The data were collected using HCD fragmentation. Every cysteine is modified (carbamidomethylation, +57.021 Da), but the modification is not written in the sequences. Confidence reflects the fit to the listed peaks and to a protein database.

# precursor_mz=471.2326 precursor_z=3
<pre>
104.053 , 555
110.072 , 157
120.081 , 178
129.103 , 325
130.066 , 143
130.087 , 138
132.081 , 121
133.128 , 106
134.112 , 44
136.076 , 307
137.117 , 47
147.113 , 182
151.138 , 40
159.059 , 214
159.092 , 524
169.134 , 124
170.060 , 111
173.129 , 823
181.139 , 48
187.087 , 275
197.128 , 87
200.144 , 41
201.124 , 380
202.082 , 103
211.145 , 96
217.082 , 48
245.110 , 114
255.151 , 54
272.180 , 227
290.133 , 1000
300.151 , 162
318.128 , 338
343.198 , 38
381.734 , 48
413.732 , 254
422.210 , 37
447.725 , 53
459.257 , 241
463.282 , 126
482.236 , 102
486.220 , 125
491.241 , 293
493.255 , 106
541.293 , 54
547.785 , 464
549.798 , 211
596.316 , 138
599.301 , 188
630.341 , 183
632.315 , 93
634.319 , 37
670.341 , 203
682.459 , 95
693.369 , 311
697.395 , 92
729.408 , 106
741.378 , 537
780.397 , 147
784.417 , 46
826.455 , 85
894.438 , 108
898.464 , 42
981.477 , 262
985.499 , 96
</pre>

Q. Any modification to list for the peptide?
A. None to report.

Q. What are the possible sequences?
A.
- MWLSNSPHGPSAK [high, 99%]

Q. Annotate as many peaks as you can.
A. y1 at 147.113, y5 at 459.257, y6 at 596.316, y7 at 693.369, y8 at 780.397, y9 at 894.438, y9++ at 447.725, y10 at 981.477, y10++ at 491.241, y11++ at 547.785, b2 at 318.128, y1-H2O at 129.103, y1-NH3 at 130.087, y2-NH3 at 201.124, y10-H2O++ at 482.236, y12-NH3++ at 632.315, a2 at 290.133, internal SN at 202.082, imm M at 104.053, imm H at 110.072, imm W at 159.092

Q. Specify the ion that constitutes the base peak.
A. The peak at m/z 290.133 comes from a2, that is, the first 2 residues (MW), charge 1+, minus CO.

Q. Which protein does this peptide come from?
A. Ribosome biogenesis protein BRX1 homolog (BRIX1, Q8TDN6), residues 128 to 140.

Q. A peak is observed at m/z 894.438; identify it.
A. The peak at m/z 894.438 is y9: the last 9 residues (NSPHGPSAK), charge 1+.